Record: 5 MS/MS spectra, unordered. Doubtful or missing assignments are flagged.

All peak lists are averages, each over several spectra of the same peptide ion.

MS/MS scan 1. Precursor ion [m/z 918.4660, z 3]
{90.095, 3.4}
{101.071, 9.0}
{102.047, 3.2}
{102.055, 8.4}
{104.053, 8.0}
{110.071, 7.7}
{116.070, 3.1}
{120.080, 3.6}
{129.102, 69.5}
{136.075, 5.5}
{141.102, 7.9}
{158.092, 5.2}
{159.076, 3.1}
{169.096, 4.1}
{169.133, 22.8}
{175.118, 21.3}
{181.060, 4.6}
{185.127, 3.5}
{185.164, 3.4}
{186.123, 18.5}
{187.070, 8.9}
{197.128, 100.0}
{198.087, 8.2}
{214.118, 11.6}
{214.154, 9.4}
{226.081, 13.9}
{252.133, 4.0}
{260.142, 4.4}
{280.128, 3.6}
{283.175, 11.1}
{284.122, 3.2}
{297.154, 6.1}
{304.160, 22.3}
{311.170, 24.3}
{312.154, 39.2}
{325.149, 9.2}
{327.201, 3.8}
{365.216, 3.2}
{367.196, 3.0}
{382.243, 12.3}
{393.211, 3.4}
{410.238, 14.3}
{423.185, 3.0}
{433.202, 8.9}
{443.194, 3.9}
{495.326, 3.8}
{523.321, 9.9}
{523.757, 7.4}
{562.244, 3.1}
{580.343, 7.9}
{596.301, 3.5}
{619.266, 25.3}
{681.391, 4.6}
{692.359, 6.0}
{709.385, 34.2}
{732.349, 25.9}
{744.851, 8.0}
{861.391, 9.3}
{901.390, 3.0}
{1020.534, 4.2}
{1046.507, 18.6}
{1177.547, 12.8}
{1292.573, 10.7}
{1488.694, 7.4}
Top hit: ATLGR[+10.0083]IMNVLGEPVDMKGEIGEEER
Estimated probability: 90%
Calculated mass: 2752.3763 Da | Intensity explained: 34% | Species: Escherichia coli
Annotated peaks:
{90.095, 3.4} n/a
{101.071, 9.0} n/a
{102.047, 3.2} n/a
{102.055, 8.4} imm(E)
{104.053, 8.0} imm(M)
{110.071, 7.7} n/a
{116.070, 3.1} n/a
{120.080, 3.6} n/a
{129.102, 69.5} n/a
{136.075, 5.5} n/a
{141.102, 7.9} n/a
{158.092, 5.2} y1-NH3
{159.076, 3.1} n/a
{169.096, 4.1} n/a
{169.133, 22.8} n/a
{175.118, 21.3} y1
{181.060, 4.6} n/a
{185.127, 3.5} n/a
{185.164, 3.4} n/a
{186.123, 18.5} n/a
{187.070, 8.9} n/a
{197.128, 100.0} n/a
{198.087, 8.2} n/a
{214.118, 11.6} n/a
{214.154, 9.4} n/a
{226.081, 13.9} n/a
{252.133, 4.0} n/a
{260.142, 4.4} n/a
{280.128, 3.6} n/a
{283.175, 11.1} n/a
{284.122, 3.2} internal GEP
{297.154, 6.1} n/a
{304.160, 22.3} y2
{311.170, 24.3} n/a
{312.154, 39.2} internal PVD
{325.149, 9.2} n/a
{327.201, 3.8} internal NVL
{365.216, 3.2} n/a
{367.196, 3.0} n/a
{382.243, 12.3} n/a
{393.211, 3.4} n/a
{410.238, 14.3} n/a
{423.185, 3.0} n/a
{433.202, 8.9} y3
{443.194, 3.9} internal PVDM
{495.326, 3.8} n/a
{523.321, 9.9} n/a
{523.757, 7.4} y9^2+
{562.244, 3.1} y4
{580.343, 7.9} n/a
{596.301, 3.5} n/a
{619.266, 25.3} y5
{681.391, 4.6} n/a
{692.359, 6.0} n/a
{709.385, 34.2} n/a
{732.349, 25.9} y6
{744.851, 8.0} y13^2+
{861.391, 9.3} y7
{901.390, 3.0} y8-NH3
{1020.534, 4.2} n/a
{1046.507, 18.6} y9
{1177.547, 12.8} y10
{1292.573, 10.7} y11
{1488.694, 7.4} y13

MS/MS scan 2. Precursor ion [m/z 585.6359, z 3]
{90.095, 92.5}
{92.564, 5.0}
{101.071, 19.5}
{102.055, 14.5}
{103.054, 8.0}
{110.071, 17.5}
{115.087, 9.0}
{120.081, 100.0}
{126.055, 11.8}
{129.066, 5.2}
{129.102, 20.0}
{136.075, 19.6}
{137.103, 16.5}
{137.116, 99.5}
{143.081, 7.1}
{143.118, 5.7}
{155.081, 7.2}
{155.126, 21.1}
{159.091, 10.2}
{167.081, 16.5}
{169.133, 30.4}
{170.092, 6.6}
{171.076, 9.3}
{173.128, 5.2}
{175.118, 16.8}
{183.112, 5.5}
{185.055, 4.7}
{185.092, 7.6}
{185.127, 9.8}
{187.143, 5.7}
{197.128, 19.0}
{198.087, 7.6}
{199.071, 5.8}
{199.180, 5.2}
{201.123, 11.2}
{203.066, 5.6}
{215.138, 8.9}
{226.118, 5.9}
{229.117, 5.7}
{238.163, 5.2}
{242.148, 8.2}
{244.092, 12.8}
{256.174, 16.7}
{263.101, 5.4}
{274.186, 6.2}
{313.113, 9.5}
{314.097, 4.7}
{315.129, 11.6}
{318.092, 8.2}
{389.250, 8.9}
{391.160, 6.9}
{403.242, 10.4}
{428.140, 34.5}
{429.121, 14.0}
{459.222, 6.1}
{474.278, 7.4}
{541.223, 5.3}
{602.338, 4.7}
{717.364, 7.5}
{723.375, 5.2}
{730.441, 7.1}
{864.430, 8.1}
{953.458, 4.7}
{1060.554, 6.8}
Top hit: QSDDLK[+8.0142]PVFDQAFTK[+8.0142]
Estimated probability: 99%
Calculated mass: 1753.8858 Da | Intensity explained: 35% | Species: Escherichia coli
Annotated peaks:
{90.095, 92.5} n/a
{92.564, 5.0} n/a
{101.071, 19.5} a1
{102.055, 14.5} n/a
{103.054, 8.0} n/a
{110.071, 17.5} n/a
{115.087, 9.0} n/a
{120.081, 100.0} n/a
{126.055, 11.8} n/a
{129.066, 5.2} n/a
{129.102, 20.0} n/a
{136.075, 19.6} n/a
{137.103, 16.5} n/a
{137.116, 99.5} y1-H2O
{143.081, 7.1} n/a
{143.118, 5.7} n/a
{155.081, 7.2} n/a
{155.126, 21.1} y1
{159.091, 10.2} n/a
{167.081, 16.5} n/a
{169.133, 30.4} n/a
{170.092, 6.6} n/a
{171.076, 9.3} n/a
{173.128, 5.2} n/a
{175.118, 16.8} n/a
{183.112, 5.5} n/a
{185.055, 4.7} n/a
{185.092, 7.6} n/a
{185.127, 9.8} n/a
{187.143, 5.7} n/a
{197.128, 19.0} n/a
{198.087, 7.6} b2-H2O
{199.071, 5.8} b2-NH3
{199.180, 5.2} n/a
{201.123, 11.2} n/a
{203.066, 5.6} n/a
{215.138, 8.9} n/a
{226.118, 5.9} n/a
{229.117, 5.7} n/a
{238.163, 5.2} y2-H2O
{242.148, 8.2} n/a
{244.092, 12.8} n/a
{256.174, 16.7} y2
{263.101, 5.4} n/a
{274.186, 6.2} n/a
{313.113, 9.5} b3-H2O
{314.097, 4.7} b3-NH3
{315.129, 11.6} internal DQA
{318.092, 8.2} internal SDD
{389.250, 8.9} n/a
{391.160, 6.9} internal FDQ
{403.242, 10.4} y3
{428.140, 34.5} b4-H2O
{429.121, 14.0} b4-NH3
{459.222, 6.1} internal PVFD
{474.278, 7.4} y4
{541.223, 5.3} b5-H2O
{602.338, 4.7} y5
{717.364, 7.5} y6
{723.375, 5.2} n/a
{730.441, 7.1} n/a
{864.430, 8.1} y7
{953.458, 4.7} n/a
{1060.554, 6.8} y9

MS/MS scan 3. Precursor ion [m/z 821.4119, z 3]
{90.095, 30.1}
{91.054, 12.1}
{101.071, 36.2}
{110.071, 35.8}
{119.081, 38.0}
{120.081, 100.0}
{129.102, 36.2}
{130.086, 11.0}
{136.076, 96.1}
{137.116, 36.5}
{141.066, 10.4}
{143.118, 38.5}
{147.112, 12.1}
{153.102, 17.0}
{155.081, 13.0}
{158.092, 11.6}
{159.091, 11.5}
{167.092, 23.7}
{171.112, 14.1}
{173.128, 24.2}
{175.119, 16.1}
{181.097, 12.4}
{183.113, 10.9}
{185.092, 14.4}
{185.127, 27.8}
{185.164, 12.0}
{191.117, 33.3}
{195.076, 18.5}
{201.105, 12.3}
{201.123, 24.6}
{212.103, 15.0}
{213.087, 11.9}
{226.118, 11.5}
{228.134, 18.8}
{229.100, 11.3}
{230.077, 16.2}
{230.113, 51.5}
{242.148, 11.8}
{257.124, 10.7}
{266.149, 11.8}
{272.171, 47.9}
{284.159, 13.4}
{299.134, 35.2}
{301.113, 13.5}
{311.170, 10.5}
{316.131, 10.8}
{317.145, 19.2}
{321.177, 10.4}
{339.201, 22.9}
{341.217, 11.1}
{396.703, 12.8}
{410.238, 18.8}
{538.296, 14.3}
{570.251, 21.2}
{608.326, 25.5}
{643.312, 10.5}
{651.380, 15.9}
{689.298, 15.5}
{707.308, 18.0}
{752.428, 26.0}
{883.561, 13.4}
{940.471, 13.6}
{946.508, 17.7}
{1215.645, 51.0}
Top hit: TQSLFANAFGYPATH[+57.0215]TIQAPGR[+57.0215]
Estimated probability: 55%
Could also be: AISDVADQQSHLSFDEFLAVAAK - 5%
Annotated peaks (top candidate):
{90.095, 30.1} n/a
{91.054, 12.1} n/a
{101.071, 36.2} imm(Q)
{110.071, 35.8} imm(H)
{119.081, 38.0} n/a
{120.081, 100.0} imm(F)
{129.102, 36.2} n/a
{130.086, 11.0} n/a
{136.076, 96.1} imm(Y)
{137.116, 36.5} n/a
{141.066, 10.4} n/a
{143.118, 38.5} n/a
{147.112, 12.1} n/a
{153.102, 17.0} n/a
{155.081, 13.0} n/a
{158.092, 11.6} n/a
{159.091, 11.5} n/a
{167.092, 23.7} n/a
{171.112, 14.1} n/a
{173.128, 24.2} n/a
{175.119, 16.1} n/a
{181.097, 12.4} n/a
{183.113, 10.9} n/a
{185.092, 14.4} y3-NH3^2+
{185.127, 27.8} n/a
{185.164, 12.0} n/a
{191.117, 33.3} n/a
{195.076, 18.5} n/a
{201.105, 12.3} n/a
{201.123, 24.6} n/a
{212.103, 15.0} b2-H2O
{213.087, 11.9} b2-NH3
{226.118, 11.5} internal APG
{228.134, 18.8} n/a
{229.100, 11.3} n/a
{230.077, 16.2} n/a
{230.113, 51.5} b2
{242.148, 11.8} n/a
{257.124, 10.7} internal ANA
{266.149, 11.8} n/a
{272.171, 47.9} n/a
{284.159, 13.4} n/a
{299.134, 35.2} b3-H2O
{301.113, 13.5} n/a
{311.170, 10.5} n/a
{316.131, 10.8} n/a
{317.145, 19.2} b3
{321.177, 10.4} n/a
{339.201, 22.9} n/a
{341.217, 11.1} n/a
{396.703, 12.8} n/a
{410.238, 18.8} internal IQAP
{538.296, 14.3} n/a
{570.251, 21.2} n/a
{608.326, 25.5} n/a
{643.312, 10.5} n/a
{651.380, 15.9} n/a
{689.298, 15.5} n/a
{707.308, 18.0} n/a
{752.428, 26.0} n/a
{883.561, 13.4} n/a
{940.471, 13.6} n/a
{946.508, 17.7} n/a
{1215.645, 51.0} n/a

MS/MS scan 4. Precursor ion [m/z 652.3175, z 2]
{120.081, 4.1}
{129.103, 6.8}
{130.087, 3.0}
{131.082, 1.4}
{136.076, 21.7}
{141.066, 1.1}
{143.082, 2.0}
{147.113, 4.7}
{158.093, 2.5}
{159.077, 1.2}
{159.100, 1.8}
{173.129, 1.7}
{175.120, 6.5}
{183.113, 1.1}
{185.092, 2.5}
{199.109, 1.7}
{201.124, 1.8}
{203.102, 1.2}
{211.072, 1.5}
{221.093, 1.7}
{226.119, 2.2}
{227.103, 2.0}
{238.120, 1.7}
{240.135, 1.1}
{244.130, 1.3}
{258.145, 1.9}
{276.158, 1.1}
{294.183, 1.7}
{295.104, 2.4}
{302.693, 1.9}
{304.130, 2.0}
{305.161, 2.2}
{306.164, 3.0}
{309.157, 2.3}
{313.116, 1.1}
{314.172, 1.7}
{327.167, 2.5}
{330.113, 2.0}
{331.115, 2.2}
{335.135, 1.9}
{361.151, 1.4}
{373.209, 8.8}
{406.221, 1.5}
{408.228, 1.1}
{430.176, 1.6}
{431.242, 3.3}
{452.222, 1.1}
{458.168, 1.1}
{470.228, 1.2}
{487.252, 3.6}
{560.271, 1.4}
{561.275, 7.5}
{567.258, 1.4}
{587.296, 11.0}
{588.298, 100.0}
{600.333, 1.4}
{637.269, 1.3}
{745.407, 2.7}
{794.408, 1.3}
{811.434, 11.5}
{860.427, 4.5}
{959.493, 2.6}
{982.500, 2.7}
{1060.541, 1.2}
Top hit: GTYGNPNLNPEK
Estimated probability: 99%
Calculated mass: 1302.6204 Da | Intensity explained: 28%
Annotated peaks:
{120.081, 4.1} n/a
{129.103, 6.8} y1-H2O
{130.087, 3.0} y1-NH3
{131.082, 1.4} a2
{136.076, 21.7} imm(Y)
{141.066, 1.1} b2-H2O
{143.082, 2.0} n/a
{147.113, 4.7} y1
{158.093, 2.5} n/a
{159.077, 1.2} b2
{159.100, 1.8} n/a
{173.129, 1.7} n/a
{175.120, 6.5} n/a
{183.113, 1.1} n/a
{185.092, 2.5} n/a
{199.109, 1.7} n/a
{201.124, 1.8} n/a
{203.102, 1.2} n/a
{211.072, 1.5} n/a
{221.093, 1.7} n/a
{226.119, 2.2} n/a
{227.103, 2.0} n/a
{238.120, 1.7} n/a
{240.135, 1.1} n/a
{244.130, 1.3} n/a
{258.145, 1.9} y2-H2O
{276.158, 1.1} y2
{294.183, 1.7} n/a
{295.104, 2.4} n/a
{302.693, 1.9} n/a
{304.130, 2.0} b3-H2O
{305.161, 2.2} n/a
{306.164, 3.0} n/a
{309.157, 2.3} n/a
{313.116, 1.1} n/a
{314.172, 1.7} n/a
{327.167, 2.5} n/a
{330.113, 2.0} n/a
{331.115, 2.2} n/a
{335.135, 1.9} internal YGN
{361.151, 1.4} b4-H2O
{373.209, 8.8} y3
{406.221, 1.5} y7^2+
{408.228, 1.1} n/a
{430.176, 1.6} n/a
{431.242, 3.3} n/a
{452.222, 1.1} n/a
{458.168, 1.1} n/a
{470.228, 1.2} y4-NH3
{487.252, 3.6} y4
{560.271, 1.4} n/a
{561.275, 7.5} n/a
{567.258, 1.4} n/a
{587.296, 11.0} n/a
{588.298, 100.0} n/a
{600.333, 1.4} y5
{637.269, 1.3} n/a
{745.407, 2.7} n/a
{794.408, 1.3} y7-NH3
{811.434, 11.5} y7
{860.427, 4.5} n/a
{959.493, 2.6} n/a
{982.500, 2.7} y9
{1060.541, 1.2} n/a

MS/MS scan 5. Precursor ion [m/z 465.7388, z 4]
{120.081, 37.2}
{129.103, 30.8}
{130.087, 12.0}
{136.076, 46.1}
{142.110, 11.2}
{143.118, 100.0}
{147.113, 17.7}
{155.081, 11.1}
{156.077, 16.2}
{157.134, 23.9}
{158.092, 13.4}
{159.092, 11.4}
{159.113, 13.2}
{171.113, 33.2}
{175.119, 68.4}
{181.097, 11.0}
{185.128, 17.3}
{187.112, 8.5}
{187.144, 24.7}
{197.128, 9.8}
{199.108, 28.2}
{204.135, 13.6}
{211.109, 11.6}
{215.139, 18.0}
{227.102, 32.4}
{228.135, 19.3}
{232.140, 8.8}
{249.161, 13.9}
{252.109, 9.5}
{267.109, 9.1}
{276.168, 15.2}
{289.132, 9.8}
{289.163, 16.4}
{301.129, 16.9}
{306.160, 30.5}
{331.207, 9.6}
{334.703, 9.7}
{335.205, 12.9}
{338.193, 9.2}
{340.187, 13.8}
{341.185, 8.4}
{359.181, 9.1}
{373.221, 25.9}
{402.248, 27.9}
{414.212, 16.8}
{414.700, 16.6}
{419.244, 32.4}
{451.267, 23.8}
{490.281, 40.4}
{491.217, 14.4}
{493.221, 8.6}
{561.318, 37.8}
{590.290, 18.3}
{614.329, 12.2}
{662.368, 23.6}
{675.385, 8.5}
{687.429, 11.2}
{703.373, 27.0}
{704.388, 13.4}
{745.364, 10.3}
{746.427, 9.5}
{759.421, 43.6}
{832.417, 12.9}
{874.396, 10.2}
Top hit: VQAVNHWHEPTAALMR
Estimated probability: 99%
Calculated mass: 1858.9261 Da | Intensity explained: 27% | Species: Escherichia coli
Annotated peaks:
{120.081, 37.2} n/a
{129.103, 30.8} n/a
{130.087, 12.0} n/a
{136.076, 46.1} n/a
{142.110, 11.2} n/a
{143.118, 100.0} n/a
{147.113, 17.7} n/a
{155.081, 11.1} n/a
{156.077, 16.2} n/a
{157.134, 23.9} n/a
{158.092, 13.4} y1-NH3
{159.092, 11.4} imm(W)
{159.113, 13.2} n/a
{171.113, 33.2} n/a
{175.119, 68.4} y1
{181.097, 11.0} n/a
{185.128, 17.3} n/a
{187.112, 8.5} n/a
{187.144, 24.7} n/a
{197.128, 9.8} n/a
{199.108, 28.2} n/a
{204.135, 13.6} n/a
{211.109, 11.6} b2-NH3
{215.139, 18.0} n/a
{227.102, 32.4} n/a
{228.135, 19.3} b2
{232.140, 8.8} n/a
{249.161, 13.9} n/a
{252.109, 9.5} n/a
{267.109, 9.1} n/a
{276.168, 15.2} n/a
{289.132, 9.8} y2-NH3
{289.163, 16.4} n/a
{301.129, 16.9} n/a
{306.160, 30.5} y2
{331.207, 9.6} n/a
{334.703, 9.7} n/a
{335.205, 12.9} n/a
{338.193, 9.2} n/a
{340.187, 13.8} n/a
{341.185, 8.4} internal PTAA
{359.181, 9.1} n/a
{373.221, 25.9} n/a
{402.248, 27.9} n/a
{414.212, 16.8} n/a
{414.700, 16.6} n/a
{419.244, 32.4} y3
{451.267, 23.8} n/a
{490.281, 40.4} y4
{491.217, 14.4} n/a
{493.221, 8.6} n/a
{561.318, 37.8} y5
{590.290, 18.3} n/a
{614.329, 12.2} n/a
{662.368, 23.6} y6
{675.385, 8.5} n/a
{687.429, 11.2} n/a
{703.373, 27.0} n/a
{704.388, 13.4} n/a
{745.364, 10.3} n/a
{746.427, 9.5} n/a
{759.421, 43.6} y7
{832.417, 12.9} n/a
{874.396, 10.2} n/a

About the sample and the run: Taxon: Escherichia coli. The peptide ions were fragmented by HCD.